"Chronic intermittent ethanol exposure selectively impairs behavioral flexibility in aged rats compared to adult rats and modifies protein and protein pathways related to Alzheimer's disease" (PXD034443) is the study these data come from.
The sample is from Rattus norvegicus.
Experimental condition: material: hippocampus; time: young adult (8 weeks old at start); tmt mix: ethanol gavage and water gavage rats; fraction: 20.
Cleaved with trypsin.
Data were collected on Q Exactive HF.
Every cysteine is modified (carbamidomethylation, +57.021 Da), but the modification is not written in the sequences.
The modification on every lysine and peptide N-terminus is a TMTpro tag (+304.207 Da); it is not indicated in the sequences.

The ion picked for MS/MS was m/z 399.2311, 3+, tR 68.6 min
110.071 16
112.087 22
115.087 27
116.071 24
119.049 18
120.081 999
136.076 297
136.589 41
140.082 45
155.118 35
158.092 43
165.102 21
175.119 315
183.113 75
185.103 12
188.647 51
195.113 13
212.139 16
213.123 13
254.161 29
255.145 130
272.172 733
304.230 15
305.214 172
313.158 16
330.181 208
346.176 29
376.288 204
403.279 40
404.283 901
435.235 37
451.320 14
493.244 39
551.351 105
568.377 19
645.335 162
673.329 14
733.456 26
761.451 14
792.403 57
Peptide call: VFN(-nh3)LYPR, 0.70
Marked peaks:
mz,ion
112.087,Imm-R-NH3
120.081,Imm-F
136.076,Imm-Y
136.589,y2(2+)
158.092,y1-NH3
175.119,y1
254.161,y2-H2O
255.145,y2-NH3
272.172,y2
305.214,cleaved tag
376.288,a1
404.283,b1
435.235,y3
551.351,b2
645.335,y5
733.456,a4
761.451,b4
792.403,y6